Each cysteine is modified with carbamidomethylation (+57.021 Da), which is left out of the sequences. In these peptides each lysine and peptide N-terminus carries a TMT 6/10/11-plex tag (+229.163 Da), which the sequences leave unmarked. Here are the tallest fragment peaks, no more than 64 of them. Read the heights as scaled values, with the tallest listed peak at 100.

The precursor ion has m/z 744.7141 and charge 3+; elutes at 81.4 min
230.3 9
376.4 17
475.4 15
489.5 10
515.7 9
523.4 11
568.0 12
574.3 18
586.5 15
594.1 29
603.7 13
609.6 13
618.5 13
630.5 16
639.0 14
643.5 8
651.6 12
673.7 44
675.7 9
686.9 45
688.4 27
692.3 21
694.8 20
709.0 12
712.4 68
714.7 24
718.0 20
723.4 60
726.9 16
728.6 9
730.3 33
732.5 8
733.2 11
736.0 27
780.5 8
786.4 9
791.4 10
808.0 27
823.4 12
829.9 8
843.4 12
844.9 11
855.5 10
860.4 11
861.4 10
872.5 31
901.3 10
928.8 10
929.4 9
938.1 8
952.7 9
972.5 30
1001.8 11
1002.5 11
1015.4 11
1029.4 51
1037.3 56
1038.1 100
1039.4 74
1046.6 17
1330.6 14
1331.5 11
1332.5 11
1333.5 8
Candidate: SVAVGAEENMNDIVVYHR [0.99]
Modifications: only the fixed ones
Formula: C93[13C]4H155N26[15N]O31S
Mass error: -0.1 ppm
Share of listed intensity explained: 15%
Bond coverage: 9 of 17
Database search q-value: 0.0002
Observed mass: 2231.120 Da
Stretches of unproven order: S1-V4, A6-E8, N9-M10, N11-D12, Y16-H17
Fragment assignments: b17²⁺ (1029.4), y5 (673.7), b8 (972.5), b4 (586.5), y3 (475.4), b10²⁺ (609.6), y6 (786.4), b13²⁺ (780.5), b5 (643.5), b14²⁺ (829.9)

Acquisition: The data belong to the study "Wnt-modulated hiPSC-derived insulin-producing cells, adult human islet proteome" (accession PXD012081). The specimen is from Homo sapiens. The sample: run type: fraction series; material: hiPSC-derived pancreatic endocrine cells and adult pancreatic islets (mixed in TMT pool); extract: basic pH reversed-phase peptide fraction. Proteins were digested with trypsin. For these measurements the instrument was Orbitrap Fusion and fragmentation was done by CID. Low-resolution MS/MS; allow 0.5 m/z on fragment masses.